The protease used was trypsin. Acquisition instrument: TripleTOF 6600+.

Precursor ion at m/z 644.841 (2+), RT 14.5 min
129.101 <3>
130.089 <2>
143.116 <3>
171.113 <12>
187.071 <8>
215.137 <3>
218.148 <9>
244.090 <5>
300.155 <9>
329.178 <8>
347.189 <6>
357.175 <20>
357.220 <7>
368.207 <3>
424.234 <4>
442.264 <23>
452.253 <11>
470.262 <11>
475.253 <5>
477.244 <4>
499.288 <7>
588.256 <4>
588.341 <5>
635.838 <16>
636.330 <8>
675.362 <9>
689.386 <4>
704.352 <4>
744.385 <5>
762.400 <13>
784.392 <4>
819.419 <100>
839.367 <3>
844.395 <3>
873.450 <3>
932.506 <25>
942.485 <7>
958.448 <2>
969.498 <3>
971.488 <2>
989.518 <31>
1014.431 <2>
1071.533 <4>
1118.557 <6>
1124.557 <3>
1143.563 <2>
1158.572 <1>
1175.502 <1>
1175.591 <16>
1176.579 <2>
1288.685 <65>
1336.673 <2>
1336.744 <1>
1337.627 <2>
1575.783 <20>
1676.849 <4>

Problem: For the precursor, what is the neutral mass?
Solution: A neutral mass of 1287.667 Da follows from (m/z − 1.00728) × 2.

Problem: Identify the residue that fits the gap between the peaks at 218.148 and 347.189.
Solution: That is a gap of 129.041, so it matches glutamate (E) (residue mass 129.043).

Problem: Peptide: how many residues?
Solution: 13 amino acid residues.

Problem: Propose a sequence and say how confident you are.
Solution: LGEGIGSSIQEAK (confident)

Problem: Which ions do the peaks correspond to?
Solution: 129.10: y1-H2O; 143.12: a2; 171.11: b2; 187.07: int(GE); 218.15: y2; 300.16: b3; 329.18: y3-H2O; 347.19: y3; 357.18: b4; 442.26: a5; 452.25: b5-H2O; 470.26: b5; 475.25: y4; 588.34: y5; 635.84: prec-H2O^2; 636.33: prec-NH3^2; 675.36: y6; 744.39: y7-H2O; 762.40: y7; 819.42: y8; 932.51: y9; 942.49: b10; 989.52: y10; 1071.53: b11; 1118.56: y11; 1124.56: b12-H2O; 1158.57: y12-NH3; 1175.59: y12

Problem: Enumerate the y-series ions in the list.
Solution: y2, y3, y4, y5, y6, y7, y8, y9, y10, y11 and y12.

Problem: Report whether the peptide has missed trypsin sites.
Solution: No site was missed.

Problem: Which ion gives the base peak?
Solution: m/z 819.419 corresponds to y8, i.e. the last 8 residues (GSSIQEAK), charge 1+.

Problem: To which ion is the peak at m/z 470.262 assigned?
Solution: At m/z 470.262 the ion is b5, which denotes the first 5 residues (LGEGI), charge 1+.